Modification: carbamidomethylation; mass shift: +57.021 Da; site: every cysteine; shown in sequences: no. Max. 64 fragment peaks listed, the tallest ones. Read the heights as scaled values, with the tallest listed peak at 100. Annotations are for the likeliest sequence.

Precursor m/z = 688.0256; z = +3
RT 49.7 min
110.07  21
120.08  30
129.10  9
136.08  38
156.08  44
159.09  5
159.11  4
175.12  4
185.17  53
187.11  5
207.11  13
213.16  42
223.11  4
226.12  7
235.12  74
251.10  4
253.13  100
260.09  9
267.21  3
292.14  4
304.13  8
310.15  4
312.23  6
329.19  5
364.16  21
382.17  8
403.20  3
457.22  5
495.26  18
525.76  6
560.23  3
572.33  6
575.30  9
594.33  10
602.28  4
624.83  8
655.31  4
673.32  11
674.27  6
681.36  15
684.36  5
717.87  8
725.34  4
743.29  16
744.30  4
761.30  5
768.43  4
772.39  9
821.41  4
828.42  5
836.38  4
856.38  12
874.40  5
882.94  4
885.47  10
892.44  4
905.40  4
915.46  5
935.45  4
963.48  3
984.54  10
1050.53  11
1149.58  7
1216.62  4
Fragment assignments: 156.08 [y1], 253.13 [y2], 382.17 [y3], 495.26 [y4], 594.33 [y5], 681.36 [y6], 828.42 [y7], 915.46 [y8], 213.16 [b2], 312.23 [b3], 885.47 [b9], 984.54 [b10], 235.12 [y2-H2O], 364.16 [y3-H2O], 1216.62 [b12-H2O], 185.17 [a2], 159.11 [int(SV-CO)], 187.11 [int(SV)], 223.11 [int(YS-CO)], 251.10 [int(YS)], 260.09 [int(SGD)], 110.07 [Imm-H], 120.08 [Imm-F], 136.08 [Imm-Y]
Peptide matches: {"VLVADKSGDVYSFSVLEPH": 0.99}
Error: +6.3 ppm | Matched intensity: 69% | Cleavages seen: 12 of 18 | Taxon: Homo sapiens | Measured neutral mass: 2061.055 Da

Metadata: The origin of the sample is Homo sapiens. Fragmented using HCD.